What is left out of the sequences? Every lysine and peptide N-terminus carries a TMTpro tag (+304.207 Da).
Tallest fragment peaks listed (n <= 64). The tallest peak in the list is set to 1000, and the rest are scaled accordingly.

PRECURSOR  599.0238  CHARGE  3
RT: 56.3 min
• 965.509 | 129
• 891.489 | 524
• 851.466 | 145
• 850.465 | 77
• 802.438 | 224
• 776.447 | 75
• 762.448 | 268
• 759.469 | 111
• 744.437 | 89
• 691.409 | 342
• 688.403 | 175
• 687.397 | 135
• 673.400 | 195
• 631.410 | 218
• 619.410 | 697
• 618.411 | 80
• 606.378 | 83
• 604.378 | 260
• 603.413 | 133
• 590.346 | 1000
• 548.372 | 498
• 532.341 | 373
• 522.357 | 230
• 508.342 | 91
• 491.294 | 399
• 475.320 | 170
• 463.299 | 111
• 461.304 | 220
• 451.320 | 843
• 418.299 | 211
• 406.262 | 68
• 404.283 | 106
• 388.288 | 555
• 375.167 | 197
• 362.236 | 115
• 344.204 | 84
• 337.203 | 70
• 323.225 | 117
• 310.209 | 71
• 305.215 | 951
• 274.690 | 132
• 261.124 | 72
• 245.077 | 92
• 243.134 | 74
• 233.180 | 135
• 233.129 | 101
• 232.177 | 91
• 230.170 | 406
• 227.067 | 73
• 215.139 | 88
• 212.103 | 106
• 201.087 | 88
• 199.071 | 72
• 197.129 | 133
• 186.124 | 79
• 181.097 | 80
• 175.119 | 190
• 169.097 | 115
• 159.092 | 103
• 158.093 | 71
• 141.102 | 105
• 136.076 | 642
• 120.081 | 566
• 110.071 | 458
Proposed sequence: GLDPYNVLAPK, 99%
Chemical formula: C71[13C]14H137N15[15N]4O22; Calculated mass: 1794.0537 Da; Precursor error: -2.3 ppm; Matched intensity: 38%; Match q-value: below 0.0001; Protein's organism: Homo sapiens; Order not shown by the fragments: N6-L8
Labelled peaks: 136.076 is immonium Y | 274.690 is y(2)++ | 305.215 is intact tag | 310.209 is y(3)++ | 362.236 is b(1) | 375.167 is int(PYN) | 451.320 is y(1) | 475.320 is b(2) | 548.372 is y(2) | 590.346 is b(3) | 619.410 is y(3) | 687.397 is b(4) | 850.465 is b(5)

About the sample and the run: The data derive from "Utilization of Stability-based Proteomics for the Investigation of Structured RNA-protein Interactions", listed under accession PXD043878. Species of origin: Homo sapiens. Sample conditions: strain: LNCaP; material: nuclear lysate. Digestion protease: trypsin. Instrument: Orbitrap Exploris 480, HCD.